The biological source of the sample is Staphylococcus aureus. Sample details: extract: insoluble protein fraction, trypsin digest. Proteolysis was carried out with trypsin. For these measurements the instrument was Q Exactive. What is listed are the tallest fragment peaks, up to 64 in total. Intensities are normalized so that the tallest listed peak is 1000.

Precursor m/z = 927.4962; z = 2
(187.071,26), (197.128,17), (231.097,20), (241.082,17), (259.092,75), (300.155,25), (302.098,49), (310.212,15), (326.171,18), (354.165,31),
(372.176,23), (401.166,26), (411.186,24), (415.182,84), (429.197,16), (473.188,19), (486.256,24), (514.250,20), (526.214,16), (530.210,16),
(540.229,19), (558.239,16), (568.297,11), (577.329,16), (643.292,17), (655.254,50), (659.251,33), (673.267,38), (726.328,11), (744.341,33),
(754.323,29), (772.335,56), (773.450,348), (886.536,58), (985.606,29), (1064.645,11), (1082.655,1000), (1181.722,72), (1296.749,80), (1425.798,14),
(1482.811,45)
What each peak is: y5 (577.329); y7 (773.450); y8 (886.536); y9 (985.606); y10 (1082.655); y11 (1181.722); y12 (1296.749); y13 (1425.798); y14 (1482.811); b2 (259.092); b3 (372.176); b4 (429.197); b5 (558.239); b6 (673.267); b7 (772.335); y10-H2O (1064.645); b2-H2O (241.082); b3-H2O (354.165); b4-H2O (411.186); b5-H2O (540.229); b6-H2O (655.254); b7-H2O (754.323); a2 (231.097); a7 (744.341); internal GE (187.071); internal VP (197.128); internal EIG (300.155); internal GED (302.098); internal PVI (310.212); internal GEDV (401.166); internal IGED (415.182)
ID: EEIGEDVPVIPVSTITR (high)
Modified residues: none
Intensity explained: 93%
Bonds covered: 10 of 16
Source protein: GTPase Obg (obg, Q99TK9)
Residues: 298-314
Organism: Staphylococcus aureus
Measured neutral mass: 1852.978 Da